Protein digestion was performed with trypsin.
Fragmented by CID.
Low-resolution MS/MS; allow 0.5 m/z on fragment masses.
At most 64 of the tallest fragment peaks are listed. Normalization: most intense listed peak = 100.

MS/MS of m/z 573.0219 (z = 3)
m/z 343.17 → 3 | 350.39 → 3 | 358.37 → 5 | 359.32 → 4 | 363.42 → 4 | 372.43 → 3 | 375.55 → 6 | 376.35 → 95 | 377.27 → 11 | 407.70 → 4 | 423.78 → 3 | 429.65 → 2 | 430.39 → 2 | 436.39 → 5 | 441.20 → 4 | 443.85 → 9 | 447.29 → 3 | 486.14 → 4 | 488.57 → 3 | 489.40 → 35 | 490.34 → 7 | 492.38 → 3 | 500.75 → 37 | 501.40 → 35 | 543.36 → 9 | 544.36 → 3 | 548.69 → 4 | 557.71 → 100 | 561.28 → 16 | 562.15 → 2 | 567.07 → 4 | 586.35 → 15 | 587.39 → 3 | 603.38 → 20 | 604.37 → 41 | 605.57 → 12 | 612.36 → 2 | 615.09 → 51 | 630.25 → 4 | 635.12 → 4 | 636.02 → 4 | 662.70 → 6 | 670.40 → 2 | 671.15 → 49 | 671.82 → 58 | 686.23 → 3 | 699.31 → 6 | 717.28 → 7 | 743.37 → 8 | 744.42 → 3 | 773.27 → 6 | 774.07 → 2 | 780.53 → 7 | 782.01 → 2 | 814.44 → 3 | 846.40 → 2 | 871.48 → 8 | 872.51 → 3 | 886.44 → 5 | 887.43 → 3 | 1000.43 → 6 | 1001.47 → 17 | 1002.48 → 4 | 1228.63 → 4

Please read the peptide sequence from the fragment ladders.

A precursor at m/z 573.0219 with charge 3+ means a neutral mass of 1716.044 Da.

y series (read from the C-terminus; start 19.018, water plus a proton):
y1 376.35: +357.33 = K(+229.16)
y2 489.40: +113.05 = L/I
y3 604.37: +114.97 = D
y5 846.40: +242.03 = a gap (could be E + L/I, or N + Q, in either order)
From the final y ion to the whole peptide (MH+): 870.65 = an unread stretch

b series, reading in from the N-terminus, initial value a proton (1.007):
b2 430.39: +429.38 = a gap (could be A + E, or L/I + S, or T + V, after taking off the terminal +229.16, in either order)
b3 543.36: +112.97 = L/I
b4 630.25: +86.89 = S
b5 743.37: +113.12 = L/I
b6 871.48: +128.11 = Q
b7 1000.43: +128.95 = E
b9 1228.63: +228.20 = a gap (could be D + L/I, or E + V, or M + P, or N + N, in either order)
Between the last b ion and the whole peptide (MH+ - H2O): 470.41 = a gap (could be K(+229.16) + L/I, in either order)

Across the two ladders, b 1000.43 to the complement of y 604.37: 113.26 = L/I

Reading, N- to C-terminus: <gap 429.38>LSLQELDLK[TMT6plex] (unresolved stretches are given as masses). I and L are not distinguished.

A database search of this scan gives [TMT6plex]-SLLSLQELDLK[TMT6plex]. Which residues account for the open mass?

[TMT6plex]-SL accounts for the 429.38 gap (calc. 429.279).
Calculated mass 1716.044 Da; observed 1716.044 Da.

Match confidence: secure
Ion assignments:
376.35	y1
377.27	y1 isotope
423.78	y5^2+
430.39	b2
436.39	b6^2+
489.40	y2
490.34	y2 isotope
500.75	b7^2+
543.36	b3
557.71	b8^2+
586.35	y3-H2O
604.37	y3
605.57	y3 isotope
612.36	b4-H2O
615.09	b9^2+
630.25	b4
671.82	b10^2+
743.37	b5
744.42	b5 isotope
846.40	y5
871.48	b6
872.51	b6 isotope
1000.43	b7
1228.63	b9